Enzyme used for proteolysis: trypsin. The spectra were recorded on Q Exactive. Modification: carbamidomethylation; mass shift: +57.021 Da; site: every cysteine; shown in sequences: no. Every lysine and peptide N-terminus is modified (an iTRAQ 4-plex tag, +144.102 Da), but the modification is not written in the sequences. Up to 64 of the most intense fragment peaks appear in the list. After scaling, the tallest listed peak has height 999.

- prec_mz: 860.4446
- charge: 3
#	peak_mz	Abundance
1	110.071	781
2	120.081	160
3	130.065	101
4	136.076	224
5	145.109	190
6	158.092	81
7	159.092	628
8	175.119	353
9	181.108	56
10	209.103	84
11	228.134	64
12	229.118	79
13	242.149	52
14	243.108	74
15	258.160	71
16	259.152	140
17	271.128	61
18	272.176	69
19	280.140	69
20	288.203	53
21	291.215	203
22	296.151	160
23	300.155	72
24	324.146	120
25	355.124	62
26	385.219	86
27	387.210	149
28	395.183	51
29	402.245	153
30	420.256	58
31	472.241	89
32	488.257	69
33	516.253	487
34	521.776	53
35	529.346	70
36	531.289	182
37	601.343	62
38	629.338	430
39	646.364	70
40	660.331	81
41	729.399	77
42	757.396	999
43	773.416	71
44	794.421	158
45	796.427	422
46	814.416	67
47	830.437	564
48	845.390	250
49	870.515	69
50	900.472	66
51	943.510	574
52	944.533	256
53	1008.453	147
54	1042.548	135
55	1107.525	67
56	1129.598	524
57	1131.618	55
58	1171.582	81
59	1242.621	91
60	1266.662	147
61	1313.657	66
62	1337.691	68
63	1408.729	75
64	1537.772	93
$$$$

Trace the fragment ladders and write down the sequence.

With m/z 860.4446 and charge 3+, the precursor has a neutral mass of 2578.312 Da.

In the y series, reading runs from the C-terminus and begins at water plus a proton (19.018):
y1 175.119: +156.101 = R
y2 288.203: +113.084 = L/I
y3 402.245: +114.042 = N
y4 531.289: +129.044 = E
y5 660.331: +129.042 = E
y6 773.416: +113.085 = L/I
y7 830.437: +57.021 = G
y8 943.510: +113.073 = L/I
y9 1129.598: +186.088 = W
y10 1266.662: +137.064 = H
y11 1337.691: +71.029 = A
y12 1408.729: +71.038 = A
y13 1537.772: +129.043 = E
The whole peptide (MH+) lies 1041.55 above the last y ion, matching a stretch that the mass alone does not identify

Start at 1.007 (a proton) and follow the b series from the N-terminus:
b1 259.152: +258.145 = N with the terminal +144.10
b2 387.210: +128.058 = Q
b3 516.253: +129.043 = E
b4 629.338: +113.085 = L/I
b5 757.396: +128.058 = Q
b7 1042.548: +285.152 = a gap that fits E + R, or V + W (order open)
b8 1171.582: +129.034 = E
b9 1242.621: +71.039 = A
b10 1313.657: +71.036 = A

That gives NQELQ{285.152}EAAHWLGLEENLR; these steps do not settle the rest. I and L are not distinguished.

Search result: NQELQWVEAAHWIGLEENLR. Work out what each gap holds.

WV weighs 285.148, for the gap of 285.152.
Calculated mass 2578.305 Da; observed 2578.312 Da.

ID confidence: 99%
Ion assignments: 757.40: b5 | 110.07: Imm-H | 159.09: Imm-W | 943.51: y8 | 830.44: y7 | 1129.60: y9 | 516.25: b3 | 629.34: b4 | 175.12: y1 | 145.11: whole tag | 531.29: y4 | 296.15: int. HW-CO | 402.25: y3 | 387.21: b2 | 1266.66: y10 | 259.15: b1 | 1042.55: b7 | 324.15: int. HW | 1537.77: y13 | 1242.62: b9 | 385.22: y3-NH3 | 209.10: int. AH | 158.09: y1-NH3 | 660.33: y5 | 1171.58: b8 | 229.12: int. VE | 729.40: a5 | 1408.73: y12 | 300.16: int. VEA | 773.42: y6 | 488.26: a3 | 280.14: int. AAH | 1337.69: y11 | 1313.66: b10 | 228.13: int. NL | 601.34: a4 | 181.11: int. AH-CO | 288.20: y2 | 242.15: int. LQ | 395.18: int. AHW